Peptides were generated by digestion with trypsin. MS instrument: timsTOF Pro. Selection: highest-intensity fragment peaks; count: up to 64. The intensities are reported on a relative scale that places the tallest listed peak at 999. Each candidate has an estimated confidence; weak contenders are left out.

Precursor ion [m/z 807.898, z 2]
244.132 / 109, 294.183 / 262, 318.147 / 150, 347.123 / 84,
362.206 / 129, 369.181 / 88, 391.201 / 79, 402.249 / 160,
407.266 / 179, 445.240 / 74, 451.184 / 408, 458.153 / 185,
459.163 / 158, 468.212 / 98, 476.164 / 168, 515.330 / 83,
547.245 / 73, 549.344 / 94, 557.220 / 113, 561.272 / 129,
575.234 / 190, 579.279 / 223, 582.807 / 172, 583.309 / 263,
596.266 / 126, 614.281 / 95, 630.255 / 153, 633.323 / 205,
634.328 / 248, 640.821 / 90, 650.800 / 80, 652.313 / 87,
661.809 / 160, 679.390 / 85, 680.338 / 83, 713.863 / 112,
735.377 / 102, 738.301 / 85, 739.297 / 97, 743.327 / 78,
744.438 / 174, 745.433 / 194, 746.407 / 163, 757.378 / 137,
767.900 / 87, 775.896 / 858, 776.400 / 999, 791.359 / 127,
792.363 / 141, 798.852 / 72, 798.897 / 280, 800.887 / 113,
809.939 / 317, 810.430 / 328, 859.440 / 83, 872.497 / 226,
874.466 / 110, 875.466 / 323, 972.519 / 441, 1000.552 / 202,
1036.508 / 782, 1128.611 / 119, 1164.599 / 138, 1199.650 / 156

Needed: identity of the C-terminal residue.
Lysine, symbol K.

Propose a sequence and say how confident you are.
TSFDKPDQM(ox)AALFK (secure, 99%)

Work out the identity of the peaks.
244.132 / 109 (unassigned), 294.183 / 262 (y2+), 318.147 / 150 (b3-H2O+), 347.123 / 84 (unassigned),
362.206 / 129 (unassigned), 369.181 / 88 (unassigned), 391.201 / 79 (internal FDK), 402.249 / 160 (unassigned),
407.266 / 179 (y3+), 445.240 / 74 (unassigned), 451.184 / 408 (b4+), 458.153 / 185 (unassigned),
459.163 / 158 (unassigned), 468.212 / 98 (unassigned), 476.164 / 168 (unassigned), 515.330 / 83 (unassigned),
547.245 / 73 (unassigned), 549.344 / 94 (y5+), 557.220 / 113 (unassigned), 561.272 / 129 (b5-H2O+),
575.234 / 190 (unassigned), 579.279 / 223 (b5+), 582.807 / 172 (y10++), 583.309 / 263 (unassigned),
596.266 / 126 (unassigned), 614.281 / 95 (unassigned), 630.255 / 153 (internal PDQM(ox)AA), 633.323 / 205 (unassigned),
634.328 / 248 (unassigned), 640.821 / 90 (unassigned), 650.800 / 80 (unassigned), 652.313 / 87 (b12-H2O++),
661.809 / 160 (unassigned), 679.390 / 85 (unassigned), 680.338 / 83 (unassigned), 713.863 / 112 (y12++),
735.377 / 102 (unassigned), 738.301 / 85 (unassigned), 739.297 / 97 (unassigned), 743.327 / 78 (unassigned),
744.438 / 174 (unassigned), 745.433 / 194 (unassigned), 746.407 / 163 (unassigned), 757.378 / 137 (y13++),
767.900 / 87 (unassigned), 775.896 / 858 (parent-CH4SO++), 776.400 / 999 (parent-CH4SO++ isotope), 791.359 / 127 (b7+),
792.363 / 141 (unassigned), 798.852 / 72 (unassigned), 798.897 / 280 (parent-H2O++), 800.887 / 113 (unassigned),
809.939 / 317 (unassigned), 810.430 / 328 (unassigned), 859.440 / 83 (unassigned), 872.497 / 226 (unassigned),
874.466 / 110 (unassigned), 875.466 / 323 (y8-CH4SO+), 972.519 / 441 (y9-CH4SO+), 1000.552 / 202 (unassigned),
1036.508 / 782 (y9+), 1128.611 / 119 (unassigned), 1164.599 / 138 (y10+), 1199.650 / 156 (unassigned)
Probable co-eluting peptide: SGDSEVYQLGDVSQK/2 at m/z 806.38, with b4+ 347.123, y3+ 362.206, b5+ 476.164, b6+ 575.234, y6+ 633.323, b7+ 738.301, y7+ 746.407, y8+ 874.466